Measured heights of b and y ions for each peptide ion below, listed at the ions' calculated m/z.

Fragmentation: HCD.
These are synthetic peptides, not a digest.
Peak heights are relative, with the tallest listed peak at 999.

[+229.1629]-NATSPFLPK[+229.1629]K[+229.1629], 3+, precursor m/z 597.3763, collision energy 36
344.213,270 [b1];
376.276,440 [y1];
415.250,190 [b2];
415.797,719 [y3^2];
472.339,280 [y4^2];
516.298,270 [b3];
594.399,519 [y6^2];
603.330,669 [b4];
637.915,220 [y7^2];
688.439,130 [y8^2];
707.927,70 [b9^2];
723.958,160 [y9^2];
733.534,80 [y2];
830.586,999 [y3];
847.451,509 [b6];
943.670,150 [y4];
960.535,330 [b7];
1057.588,30 [b8];
1090.739,40 [y5];
1187.792,190 [y6];
1274.824,50 [y7]

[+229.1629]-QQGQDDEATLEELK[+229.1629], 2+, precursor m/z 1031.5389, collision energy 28
358.229,799 [b1];
376.276,999 [y1];
486.287,529 [b2];
489.360,689 [y2];
543.309,160 [b3];
618.402,539 [y3];
671.367,210 [b4];
747.445,300 [y4];
786.394,819 [b5];
852.928,40 [y13^2];
860.529,220 [y5];
901.421,819 [b6];
961.577,250 [y6];
1101.501,200 [b8];
1161.656,440 [y8];
1202.549,180 [b9];
1276.683,330 [y9];
1315.633,100 [b10];
1391.710,90 [y10];
1444.675,110 [b11];
1573.718,150 [b12];
1576.790,120 [y12];
1686.802,80 [b13];
1704.849,60 [y13]

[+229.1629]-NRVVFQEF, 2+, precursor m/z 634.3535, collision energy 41
166.086,999 [y1];
295.129,26 [y2];
344.213,210 [b1];
349.729,447 [b4^2];
423.187,53 [y3];
423.263,500 [b5^2];
487.293,920 [b6^2];
500.314,421 [b2];
551.814,263 [b7^2];
599.383,237 [b3];
698.451,342 [b4];
845.519,447 [b5];
924.494,53 [y7];
973.578,184 [b6];
1102.621,53 [b7]

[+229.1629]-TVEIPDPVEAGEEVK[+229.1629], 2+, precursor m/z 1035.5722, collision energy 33
331.218,170 [b1];
376.276,210 [y1];
430.286,150 [b2];
475.344,130 [y2];
559.329,999 [b3];
593.829,20 [y9^2];
604.387,100 [y3];
672.413,549 [b4];
699.869,20 [y11^2];
733.429,40 [y4];
756.411,10 [y12^2];
769.466,20 [b5];
790.451,120 [y5];
861.488,140 [y6];
884.493,370 [b6];
990.531,90 [y7];
1080.614,20 [b8];
1089.599,20 [y8];
1186.652,529 [y9];
1209.656,30 [b9];
1280.694,10 [b10];
1301.679,30 [y10];
1398.731,360 [y11];
1466.758,10 [b12];
1511.815,40 [y12];
1595.800,20 [b13];
1640.858,20 [y13];
1694.869,10 [b14];
1739.927,10 [y14]

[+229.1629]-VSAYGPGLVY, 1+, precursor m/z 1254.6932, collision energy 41
182.081,20 [y1];
329.239,500 [b1];
416.271,999 [b2];
487.308,639 [b3];
650.371,300 [b4];
707.393,270 [b5];
804.445,20 [b6];
861.467,150 [b7];
974.551,20 [b8]

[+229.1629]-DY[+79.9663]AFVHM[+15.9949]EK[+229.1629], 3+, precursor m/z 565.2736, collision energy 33
326.681,30 [y3^2];
345.197,50 [b1];
376.276,280 [y1];
395.210,799 [y4^2];
444.744,90 [y5^2];
505.318,689 [y2];
521.733,799 [b6^2];
595.251,150 [b7^2];
652.354,500 [y3];
659.264,310 [b3];
659.772,60 [b8^2];
675.312,20 [y8^2];
789.413,110 [y4];
806.332,759 [b4];
905.401,999 [b5];
1042.460,40 [b6]

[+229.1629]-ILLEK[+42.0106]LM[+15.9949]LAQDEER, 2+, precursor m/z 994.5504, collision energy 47
175.119,549 [y1];
304.162,400 [y2];
343.254,999 [b1];
433.204,430 [y3];
456.338,629 [b2];
548.231,50 [y4];
569.422,260 [b3];
676.290,20 [y5];
698.465,270 [b4];
747.327,60 [y6];
860.411,40 [y7];
868.570,160 [b5];
981.655,40 [b6]

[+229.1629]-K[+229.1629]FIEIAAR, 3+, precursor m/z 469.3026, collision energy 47
175.119,999 [y1];
246.156,130 [y2];
294.218,330 [b1^2];
317.193,160 [y3];
367.752,609 [b2^2];
424.294,500 [b3^2];
430.277,380 [y4];
488.815,899 [b4^2];
545.357,80 [b5^2];
559.320,150 [y5];
587.428,80 [b1];
672.404,90 [y6];
734.497,60 [b2];
819.472,240 [y7];
976.623,50 [b4]

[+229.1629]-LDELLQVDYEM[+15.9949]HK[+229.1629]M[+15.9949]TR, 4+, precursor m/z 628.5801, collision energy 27
452.892,51 [y8^3];
458.281,38 [b2];
459.263,38 [y5^2];
491.234,38 [y9^3];
524.257,114 [y10^3];
532.781,25 [y6^2];
566.943,89 [y11^3];
587.324,392 [b3];
597.302,89 [y7^2];
604.638,89 [y12^3];
678.834,202 [y8^2];
700.408,999 [b4];
736.347,594 [y9^2];
785.881,557 [y10^2];
813.492,341 [b5];
849.911,354 [y11^2];
906.453,38 [y12^2];
941.551,114 [b6]

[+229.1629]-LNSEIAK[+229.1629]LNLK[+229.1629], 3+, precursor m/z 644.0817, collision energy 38
343.254,749 [b1];
376.276,749 [y1];
457.297,500 [b2];
489.360,500 [y2];
537.376,250 [y5^2];
572.895,500 [y6^2];
603.403,749 [y3];
607.879,999 [b7^2];
629.437,500 [y7^2];
664.421,500 [b8^2];
673.372,749 [b4];
716.487,749 [y4];
721.443,749 [b9^2];
737.474,250 [y9^2];
777.985,500 [b10^2];
786.456,500 [b5];
794.495,999 [y10^2];
857.493,250 [b6]